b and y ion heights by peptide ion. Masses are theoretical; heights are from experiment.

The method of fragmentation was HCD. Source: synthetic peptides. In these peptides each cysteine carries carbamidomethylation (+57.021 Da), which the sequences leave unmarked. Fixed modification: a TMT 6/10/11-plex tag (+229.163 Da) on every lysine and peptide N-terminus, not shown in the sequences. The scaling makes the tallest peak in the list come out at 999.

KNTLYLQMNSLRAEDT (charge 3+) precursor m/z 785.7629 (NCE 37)
120.066|40 "y1"
235.092|40 "y2"
294.218|60 "b1++"
351.239|160 "b2++"
401.763|819 "b3++"
458.305|999 "b4++"
539.837|959 "b5++"
587.428|50 "b1"
591.273|40 "y5"
596.379|390 "b6++"
660.408|330 "b7++"
701.471|40 "b2"
704.357|50 "y6"
725.928|70 "b8++"
782.950|50 "b9++"
791.389|60 "y7"
802.519|60 "b3"
826.466|40 "b10++"
883.008|30 "b11++"
905.432|140 "y8"
915.603|70 "b4"
1036.473|150 "y9"
1078.666|70 "b5"
1164.531|110 "y10"
1191.750|30 "b6"
1277.615|90 "y11"
1319.809|10 "b7"
1440.679|60 "y12"
1553.763|10 "y13"

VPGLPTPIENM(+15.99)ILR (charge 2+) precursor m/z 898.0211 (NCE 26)
175.119|44 "y1"
329.239|999 "b1"
483.313|29 "b3"
501.276|15 "y8++"
596.397|206 "b4"
600.326|29 "y10++"
662.365|29 "y5"
733.905|279 "y13++"
794.497|29 "b6"
1001.545|29 "y8"
1133.677|29 "b9"
1199.645|132 "y10"
1466.804|382 "y13"

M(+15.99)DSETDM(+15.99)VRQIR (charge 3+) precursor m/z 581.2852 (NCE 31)
175.119|599 "y1"
409.737|999 "y6++"
492.233|200 "b2"
517.774|400 "y8++"
625.812|400 "y10++"
708.307|200 "b4"
924.382|400 "b6"

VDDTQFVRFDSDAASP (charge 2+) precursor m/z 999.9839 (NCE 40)
116.071|480 "y1"
203.103|300 "y2"
329.239|360 "b1"
444.266|719 "b2"
559.292|999 "b3"
595.822|140 "b8++"
660.340|240 "b4"
726.870|529 "b10++"
770.386|110 "b11++"
788.399|739 "b5"
827.899|989 "b12++"
863.418|230 "b13++"
898.936|70 "b14++"
935.467|519 "b6"
942.452|80 "b15++"
965.432|70 "y9"
1034.536|230 "b7"
1211.569|210 "y11"
1440.675|230 "y13"
1555.702|90 "y14"

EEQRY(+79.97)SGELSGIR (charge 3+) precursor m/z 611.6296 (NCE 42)
175.119|999 "y1"
288.203|70 "y2"
345.224|190 "y3"
359.213|340 "b1"
386.711|190 "b4++"
432.257|380 "y4"
488.255|440 "b2"
508.226|30 "b5++"
545.341|390 "y5"
551.742|40 "b6++"
580.253|130 "b7++"
609.287|40 "y10++"
616.314|180 "b3"
644.774|480 "b8++"
673.317|20 "y11++"
674.383|100 "y6"
701.316|120 "b9++"
731.405|250 "y7"
737.838|30 "y12++"
744.832|70 "b10++"
773.343|110 "b11++"
818.437|290 "y8"
829.885|90 "b12++"
1061.466|80 "y9"
1288.541|30 "b8"

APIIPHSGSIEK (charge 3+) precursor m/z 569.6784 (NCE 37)
301.207|210 "b1"
376.276|180 "y1"
398.260|50 "b2"
429.774|80 "b6++"
473.290|40 "b7++"
493.777|100 "y7++"
501.800|20 "b8++"
505.318|210 "y2"
511.344|649 "b3"
542.303|110 "y8++"
545.316|40 "b9++"
618.402|90 "y3"
624.428|999 "b4"
705.434|90 "y4"
721.481|10 "b5"
762.456|290 "y5"
849.488|519 "y6"
986.547|110 "y7"
1083.600|80 "y8"

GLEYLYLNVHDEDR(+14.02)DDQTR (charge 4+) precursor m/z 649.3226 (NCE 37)
175.119|140 "y1"
400.276|110 "b2"
402.702|110 "y6++"
404.225|310 "y3"
434.189|170 "y10+++"
460.215|80 "y7++"
519.252|120 "y4"
524.736|230 "y8++"
529.318|759 "b3"
582.250|140 "y9++"
634.279|50 "y5"
650.779|519 "y10++"
692.382|999 "b4"
700.313|200 "y11++"
757.335|609 "y12++"
805.466|739 "b5"
813.877|390 "y13++"
895.409|360 "y14++"
951.951|60 "y15++"
968.529|250 "b6"

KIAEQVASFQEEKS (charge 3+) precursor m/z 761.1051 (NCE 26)
294.218|20 "b1++"
350.760|50 "b2++"
386.278|100 "b3++"
425.229|50 "y5++"
450.800|260 "b4++"
463.308|200 "y2"
498.764|50 "y6++"
514.829|669 "b5++"
542.280|20 "y7++"
564.363|889 "b6++"
577.798|20 "y8++"
587.428|30 "b1"
592.350|250 "y3"
599.882|999 "b7++"
627.332|20 "y9++"
643.398|609 "b8++"
700.512|20 "b2"
716.932|160 "b9++"
721.393|330 "y4"
771.549|20 "b3"
780.961|270 "b10++"
845.482|130 "b11++"
849.452|220 "y5"
900.592|40 "b4"
910.004|70 "b12++"
996.520|120 "y6"
1028.651|40 "b5"
1083.552|210 "y7"
1127.719|50 "b6"
1154.589|170 "y8"
1198.756|50 "b7"
1253.657|30 "y9"
1285.788|20 "b8"
1381.716|20 "y10"